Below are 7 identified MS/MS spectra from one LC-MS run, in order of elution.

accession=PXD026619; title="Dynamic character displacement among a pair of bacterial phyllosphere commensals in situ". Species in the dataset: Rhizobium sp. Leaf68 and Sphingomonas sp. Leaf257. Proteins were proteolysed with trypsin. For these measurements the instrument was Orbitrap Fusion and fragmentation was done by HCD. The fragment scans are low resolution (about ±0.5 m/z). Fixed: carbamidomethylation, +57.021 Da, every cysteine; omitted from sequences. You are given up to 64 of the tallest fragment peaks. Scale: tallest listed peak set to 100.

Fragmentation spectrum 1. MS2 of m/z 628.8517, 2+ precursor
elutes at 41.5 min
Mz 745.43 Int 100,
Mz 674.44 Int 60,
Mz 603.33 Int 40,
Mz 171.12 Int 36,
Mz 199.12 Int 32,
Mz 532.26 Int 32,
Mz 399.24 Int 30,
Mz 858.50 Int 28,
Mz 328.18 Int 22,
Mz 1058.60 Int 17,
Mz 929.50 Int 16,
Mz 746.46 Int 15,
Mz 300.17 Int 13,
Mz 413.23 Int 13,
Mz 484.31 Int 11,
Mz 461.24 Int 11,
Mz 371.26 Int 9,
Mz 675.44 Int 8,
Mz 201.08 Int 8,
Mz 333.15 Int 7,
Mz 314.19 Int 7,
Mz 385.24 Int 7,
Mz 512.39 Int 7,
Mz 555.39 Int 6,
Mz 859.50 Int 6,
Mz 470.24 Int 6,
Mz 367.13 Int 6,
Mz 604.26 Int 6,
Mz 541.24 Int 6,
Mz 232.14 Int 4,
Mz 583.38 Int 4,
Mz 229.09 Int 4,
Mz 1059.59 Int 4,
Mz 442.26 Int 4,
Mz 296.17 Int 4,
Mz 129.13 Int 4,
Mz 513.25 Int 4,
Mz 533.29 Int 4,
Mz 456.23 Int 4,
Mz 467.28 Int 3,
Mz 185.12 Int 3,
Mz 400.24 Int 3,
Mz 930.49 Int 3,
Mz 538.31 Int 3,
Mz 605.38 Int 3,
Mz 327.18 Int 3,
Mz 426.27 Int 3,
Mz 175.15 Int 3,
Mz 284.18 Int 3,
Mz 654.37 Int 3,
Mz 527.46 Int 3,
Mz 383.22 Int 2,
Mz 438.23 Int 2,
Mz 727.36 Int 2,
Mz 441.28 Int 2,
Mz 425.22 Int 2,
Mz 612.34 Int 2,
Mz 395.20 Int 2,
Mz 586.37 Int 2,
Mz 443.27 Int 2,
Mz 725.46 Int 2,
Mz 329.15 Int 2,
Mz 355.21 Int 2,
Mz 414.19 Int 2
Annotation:
  175.15 y1
  232.14 y2
  333.15 y3
  461.24 y4
  532.26 y5
  603.33 y6
  674.44 y7
  745.43 y8
  858.50 y9
  929.50 y10
  1058.60 y11
  199.12 b2
  328.18 b3
  399.24 b4
  512.39 b5
  583.38 b6
  654.37 b7
  725.46 b8
  586.37 y6-NH3
  727.36 y8-H2O
  171.12 a2
  300.17 a3
  371.26 a4
  484.31 a5
  555.39 a6
  400.24 b4 M+1
  533.29 y5 M+1
  604.26 y6 M+1
  675.44 y7 M+1
  746.46 y8 M+1
  859.50 y9 M+1
  930.49 y10 M+1
  1059.59 y11 M+1
Sequence: VVEAIAAAAQTGR, very strong, 99%
Calculated mass: 1255.6884 Da; Measured neutral mass: 1255.689 Da

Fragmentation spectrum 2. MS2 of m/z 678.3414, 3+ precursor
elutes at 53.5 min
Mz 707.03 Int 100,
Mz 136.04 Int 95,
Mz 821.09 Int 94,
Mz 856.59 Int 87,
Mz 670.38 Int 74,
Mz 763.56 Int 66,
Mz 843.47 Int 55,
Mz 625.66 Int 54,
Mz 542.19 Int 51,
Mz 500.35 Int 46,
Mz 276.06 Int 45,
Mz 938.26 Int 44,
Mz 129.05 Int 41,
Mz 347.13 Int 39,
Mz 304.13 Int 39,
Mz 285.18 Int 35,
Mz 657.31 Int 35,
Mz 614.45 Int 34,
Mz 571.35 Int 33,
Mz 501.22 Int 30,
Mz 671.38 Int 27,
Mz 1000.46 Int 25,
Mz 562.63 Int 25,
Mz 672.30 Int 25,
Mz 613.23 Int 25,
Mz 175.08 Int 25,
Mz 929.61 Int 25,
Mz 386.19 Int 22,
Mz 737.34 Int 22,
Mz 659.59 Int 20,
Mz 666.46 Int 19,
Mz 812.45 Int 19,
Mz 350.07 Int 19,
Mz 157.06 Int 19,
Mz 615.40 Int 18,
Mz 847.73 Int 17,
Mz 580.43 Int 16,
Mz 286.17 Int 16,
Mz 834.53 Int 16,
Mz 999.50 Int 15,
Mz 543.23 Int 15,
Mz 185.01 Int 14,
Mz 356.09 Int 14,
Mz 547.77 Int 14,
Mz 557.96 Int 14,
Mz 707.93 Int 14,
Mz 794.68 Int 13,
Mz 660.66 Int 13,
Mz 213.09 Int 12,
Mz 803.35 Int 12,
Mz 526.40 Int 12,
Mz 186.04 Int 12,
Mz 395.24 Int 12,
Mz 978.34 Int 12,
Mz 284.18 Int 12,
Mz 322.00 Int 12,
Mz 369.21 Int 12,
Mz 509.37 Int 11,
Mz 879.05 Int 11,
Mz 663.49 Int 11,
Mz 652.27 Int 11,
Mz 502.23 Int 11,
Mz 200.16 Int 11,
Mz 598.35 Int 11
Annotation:
  175.08 y1
  395.24 y3
  542.19 y4
  657.31 y5
  1000.46 y9
  557.96 y10^2
  614.45 y11^2
  707.03 y13^2
  763.56 y14^2
  821.09 y15^2
  547.77 y15^3
  856.59 y16^2
  571.35 y16^3
  938.26 y17^2
  625.66 y17^3
  659.59 y18^3
  322.00 b3
  157.06 y1-H2O
  304.13 b3-H2O
  136.04 Imm-Y
  543.23 y4 M+1
Sequence: GTYADIGKLNAGSKDFGYR, very strong, 99%
Calculated mass: 2032.0014 Da; Measured neutral mass: 2032.002 Da

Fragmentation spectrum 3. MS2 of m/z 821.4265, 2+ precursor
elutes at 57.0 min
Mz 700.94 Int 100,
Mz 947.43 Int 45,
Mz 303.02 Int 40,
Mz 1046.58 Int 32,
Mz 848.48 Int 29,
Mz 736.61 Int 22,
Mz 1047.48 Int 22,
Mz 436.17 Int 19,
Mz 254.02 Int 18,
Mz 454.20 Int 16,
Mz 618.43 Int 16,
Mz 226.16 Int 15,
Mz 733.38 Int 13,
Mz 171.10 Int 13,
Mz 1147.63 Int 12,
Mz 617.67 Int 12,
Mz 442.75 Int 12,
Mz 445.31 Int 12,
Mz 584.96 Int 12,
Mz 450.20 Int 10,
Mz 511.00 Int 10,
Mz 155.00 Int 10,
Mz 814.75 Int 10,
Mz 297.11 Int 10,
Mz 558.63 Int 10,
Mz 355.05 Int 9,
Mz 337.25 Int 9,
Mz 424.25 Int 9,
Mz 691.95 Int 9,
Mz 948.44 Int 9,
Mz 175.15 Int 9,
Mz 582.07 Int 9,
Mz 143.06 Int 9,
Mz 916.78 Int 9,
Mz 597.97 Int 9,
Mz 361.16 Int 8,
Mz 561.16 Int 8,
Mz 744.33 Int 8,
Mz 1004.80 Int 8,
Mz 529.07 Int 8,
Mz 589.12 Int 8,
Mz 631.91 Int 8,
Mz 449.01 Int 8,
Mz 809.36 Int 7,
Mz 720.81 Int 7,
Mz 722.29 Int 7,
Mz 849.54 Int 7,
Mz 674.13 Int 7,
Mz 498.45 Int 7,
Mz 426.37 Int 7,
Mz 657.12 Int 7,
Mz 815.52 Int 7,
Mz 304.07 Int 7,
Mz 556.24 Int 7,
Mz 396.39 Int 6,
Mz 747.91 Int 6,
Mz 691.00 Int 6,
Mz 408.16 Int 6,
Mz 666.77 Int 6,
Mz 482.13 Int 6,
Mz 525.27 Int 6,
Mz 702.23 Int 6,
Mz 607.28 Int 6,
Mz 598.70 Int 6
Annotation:
  175.15 y1
  361.16 y3
  618.43 y6
  733.38 y7
  848.48 y8
  947.43 y9
  1046.58 y10
  1147.63 y11
  700.94 y14^2
  736.61 y15^2
  171.10 b2
  396.39 b5
  691.95 y14-H2O^2
  143.06 a2
  849.54 y8 M+1
  948.44 y9 M+1
  1047.48 y10 M+1
Sequence: VAAPGVTVVDDGSLADR, very strong, 99%
Calculated mass: 1640.8370 Da; Measured neutral mass: 1640.838 Da

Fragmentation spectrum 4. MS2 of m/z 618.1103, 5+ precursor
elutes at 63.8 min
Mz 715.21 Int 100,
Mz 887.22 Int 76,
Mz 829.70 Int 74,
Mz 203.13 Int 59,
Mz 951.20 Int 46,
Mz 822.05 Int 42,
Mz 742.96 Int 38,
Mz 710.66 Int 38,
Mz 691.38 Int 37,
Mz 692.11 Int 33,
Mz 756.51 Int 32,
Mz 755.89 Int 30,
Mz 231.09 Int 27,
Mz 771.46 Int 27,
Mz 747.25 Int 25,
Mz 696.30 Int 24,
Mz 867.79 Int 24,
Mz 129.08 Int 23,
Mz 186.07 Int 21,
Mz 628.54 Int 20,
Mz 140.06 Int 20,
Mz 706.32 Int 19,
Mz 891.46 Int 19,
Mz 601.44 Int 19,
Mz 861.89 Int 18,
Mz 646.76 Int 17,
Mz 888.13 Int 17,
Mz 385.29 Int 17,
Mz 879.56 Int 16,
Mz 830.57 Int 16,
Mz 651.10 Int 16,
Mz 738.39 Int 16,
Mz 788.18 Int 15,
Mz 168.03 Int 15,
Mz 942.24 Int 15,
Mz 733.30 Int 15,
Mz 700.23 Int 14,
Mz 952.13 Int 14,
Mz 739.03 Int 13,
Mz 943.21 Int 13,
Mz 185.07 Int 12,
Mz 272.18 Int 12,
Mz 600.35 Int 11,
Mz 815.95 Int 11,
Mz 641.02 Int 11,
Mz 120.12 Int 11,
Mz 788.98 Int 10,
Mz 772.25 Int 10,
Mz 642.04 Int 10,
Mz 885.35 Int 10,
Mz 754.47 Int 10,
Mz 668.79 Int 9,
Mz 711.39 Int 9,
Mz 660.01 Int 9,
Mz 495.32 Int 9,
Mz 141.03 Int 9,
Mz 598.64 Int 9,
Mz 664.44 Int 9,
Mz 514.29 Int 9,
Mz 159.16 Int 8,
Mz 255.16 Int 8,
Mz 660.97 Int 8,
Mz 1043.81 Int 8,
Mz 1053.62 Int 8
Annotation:
  272.18 y2
  385.29 y3
  514.29 y4
  601.44 y5
  1053.62 y9
  641.02 y11^2
  691.38 y12^2
  755.89 y13^2
  887.22 y15^2
  951.20 y16^2
  1043.81 y18^2
  822.05 y21^3
  891.46 y23^3
  231.09 b2
  715.21 b13^2
  255.16 y2-NH3
  203.13 a2
  696.30 y18^3 or y6-H2O
  829.70 y14^2 or b22^3
  120.12 Imm-F
Sequence: TEGQAHTFEGKQDFETARPLELSEIPR, very strong, 99%
Calculated mass: 3085.5105 Da; Measured neutral mass: 3085.515 Da

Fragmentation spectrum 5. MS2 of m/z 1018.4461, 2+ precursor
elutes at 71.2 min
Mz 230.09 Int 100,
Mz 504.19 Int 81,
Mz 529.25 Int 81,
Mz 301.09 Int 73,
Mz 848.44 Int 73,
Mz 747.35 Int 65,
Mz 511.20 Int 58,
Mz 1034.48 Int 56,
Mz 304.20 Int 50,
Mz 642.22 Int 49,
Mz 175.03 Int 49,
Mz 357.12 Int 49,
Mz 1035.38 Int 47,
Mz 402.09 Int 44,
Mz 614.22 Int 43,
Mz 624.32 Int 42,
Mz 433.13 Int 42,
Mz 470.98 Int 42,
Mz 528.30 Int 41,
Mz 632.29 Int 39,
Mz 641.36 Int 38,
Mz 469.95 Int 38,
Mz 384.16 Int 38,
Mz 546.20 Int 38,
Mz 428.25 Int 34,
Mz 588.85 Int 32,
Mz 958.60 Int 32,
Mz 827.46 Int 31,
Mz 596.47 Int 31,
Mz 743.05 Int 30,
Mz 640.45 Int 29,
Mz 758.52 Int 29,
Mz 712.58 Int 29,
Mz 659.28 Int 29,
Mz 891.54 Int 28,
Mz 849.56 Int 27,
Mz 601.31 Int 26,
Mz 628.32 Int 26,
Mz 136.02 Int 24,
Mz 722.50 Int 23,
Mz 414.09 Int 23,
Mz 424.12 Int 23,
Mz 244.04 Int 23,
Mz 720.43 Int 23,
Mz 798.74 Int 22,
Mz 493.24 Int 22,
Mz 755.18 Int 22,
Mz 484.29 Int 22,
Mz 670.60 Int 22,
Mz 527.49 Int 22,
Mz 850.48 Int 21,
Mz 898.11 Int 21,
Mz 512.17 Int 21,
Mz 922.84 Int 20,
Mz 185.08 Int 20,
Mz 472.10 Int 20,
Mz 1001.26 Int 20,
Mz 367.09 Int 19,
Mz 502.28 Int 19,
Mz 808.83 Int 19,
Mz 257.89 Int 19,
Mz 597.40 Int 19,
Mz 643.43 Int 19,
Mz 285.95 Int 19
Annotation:
  175.03 y1
  304.20 y2
  433.13 y3
  504.19 y4
  632.29 y5
  747.35 y6
  848.44 y7
  1034.48 y8
  230.09 b2
  301.09 b3
  402.09 b4
  546.20 b6
  659.28 b7
  384.16 b4-H2O
  641.36 b7-H2O
  642.22 b7-NH3
  849.56 y7 M+1
  1035.38 y8 M+1
Sequence: DNATSGIVDEWTDQAEER, very strong, 99%
Calculated mass: 2034.8767 Da; Measured neutral mass: 2034.878 Da

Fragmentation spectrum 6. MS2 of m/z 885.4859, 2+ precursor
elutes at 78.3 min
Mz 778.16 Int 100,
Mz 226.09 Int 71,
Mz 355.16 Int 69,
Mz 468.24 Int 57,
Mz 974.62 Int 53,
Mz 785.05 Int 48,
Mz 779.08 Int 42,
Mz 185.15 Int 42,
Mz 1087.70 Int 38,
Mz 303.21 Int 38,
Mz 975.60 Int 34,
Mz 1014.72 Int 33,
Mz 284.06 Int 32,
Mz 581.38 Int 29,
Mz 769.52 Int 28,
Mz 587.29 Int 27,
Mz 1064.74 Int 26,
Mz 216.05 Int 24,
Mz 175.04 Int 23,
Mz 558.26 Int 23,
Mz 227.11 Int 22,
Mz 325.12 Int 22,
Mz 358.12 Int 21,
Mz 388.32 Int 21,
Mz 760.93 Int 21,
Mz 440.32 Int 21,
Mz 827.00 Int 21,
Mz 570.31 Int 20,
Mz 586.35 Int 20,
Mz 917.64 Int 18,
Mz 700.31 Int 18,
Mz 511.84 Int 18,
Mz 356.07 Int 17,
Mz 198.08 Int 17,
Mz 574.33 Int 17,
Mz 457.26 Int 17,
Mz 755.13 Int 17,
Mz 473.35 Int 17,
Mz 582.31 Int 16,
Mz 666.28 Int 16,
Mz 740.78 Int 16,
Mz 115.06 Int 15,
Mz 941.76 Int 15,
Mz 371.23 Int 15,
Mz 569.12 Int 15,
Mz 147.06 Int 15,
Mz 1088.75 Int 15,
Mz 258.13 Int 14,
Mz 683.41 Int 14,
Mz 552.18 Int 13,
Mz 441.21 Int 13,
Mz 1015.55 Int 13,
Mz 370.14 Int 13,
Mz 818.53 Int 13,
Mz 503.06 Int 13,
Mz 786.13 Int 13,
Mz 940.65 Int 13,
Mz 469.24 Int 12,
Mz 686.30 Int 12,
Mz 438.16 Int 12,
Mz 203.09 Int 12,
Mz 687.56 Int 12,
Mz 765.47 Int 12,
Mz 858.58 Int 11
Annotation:
  147.06 y1
  388.32 y3
  574.33 y5
  687.56 y6
  917.64 y8
  974.62 y9
  1087.70 y10
  778.16 y14^2
  216.05 b2
  570.31 b5
  683.41 b6
  371.23 y3-NH3
  198.08 b2-H2O
  552.18 b5-H2O
  666.28 b6-NH3
  975.60 y9 M+1
  1088.75 y10 M+1
Sequence: SQPQEIIGTELSVQIK, very strong, 99%
Calculated mass: 1768.9571 Da; Measured neutral mass: 1768.957 Da

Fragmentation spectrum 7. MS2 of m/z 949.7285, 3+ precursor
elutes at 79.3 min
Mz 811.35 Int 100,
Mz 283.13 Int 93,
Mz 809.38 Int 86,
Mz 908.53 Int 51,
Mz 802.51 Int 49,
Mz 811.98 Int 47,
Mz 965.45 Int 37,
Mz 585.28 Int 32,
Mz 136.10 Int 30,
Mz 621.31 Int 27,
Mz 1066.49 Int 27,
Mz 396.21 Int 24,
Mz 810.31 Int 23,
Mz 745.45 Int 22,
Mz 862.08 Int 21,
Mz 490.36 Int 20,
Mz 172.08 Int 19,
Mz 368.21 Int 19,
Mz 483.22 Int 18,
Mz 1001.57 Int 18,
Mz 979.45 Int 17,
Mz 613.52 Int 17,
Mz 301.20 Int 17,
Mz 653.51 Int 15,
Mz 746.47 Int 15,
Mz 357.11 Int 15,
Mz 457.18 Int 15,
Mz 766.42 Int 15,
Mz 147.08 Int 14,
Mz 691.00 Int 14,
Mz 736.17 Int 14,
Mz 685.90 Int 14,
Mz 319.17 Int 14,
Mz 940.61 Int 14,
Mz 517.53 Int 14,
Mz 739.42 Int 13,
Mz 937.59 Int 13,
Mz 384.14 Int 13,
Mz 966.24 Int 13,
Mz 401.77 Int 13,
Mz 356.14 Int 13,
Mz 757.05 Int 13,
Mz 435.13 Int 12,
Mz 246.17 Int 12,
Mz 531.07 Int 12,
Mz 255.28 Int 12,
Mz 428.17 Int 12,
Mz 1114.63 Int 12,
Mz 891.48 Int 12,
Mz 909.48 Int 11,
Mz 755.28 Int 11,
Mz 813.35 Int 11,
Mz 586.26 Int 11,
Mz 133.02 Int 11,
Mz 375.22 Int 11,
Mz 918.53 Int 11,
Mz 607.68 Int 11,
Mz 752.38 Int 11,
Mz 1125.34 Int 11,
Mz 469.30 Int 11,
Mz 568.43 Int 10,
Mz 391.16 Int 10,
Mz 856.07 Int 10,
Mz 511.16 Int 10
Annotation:
  147.08 y1
  246.17 y2
  375.22 y3
  490.36 y4
  621.31 y5
  752.38 y6
  809.38 y7
  908.53 y8
  979.45 y9
  1066.49 y10
  862.08 y16^2
  457.18 b4
  585.28 b5
  745.45 b6
  401.77 b7^2
  965.45 b8
  483.22 b8^2
  691.00 b12^2
  811.35 b14^2 or y15^2
  891.48 b15^2 or y8-NH3
  136.10 Imm-Y
  586.26 b5 M+1
  810.31 y7 M+1
  909.48 y8 M+1
Sequence: HDGFQCGYCTPGQICSAVGMMDEVK, very strong, 99%
Calculated mass: 2846.1591 Da; Measured neutral mass: 2846.164 Da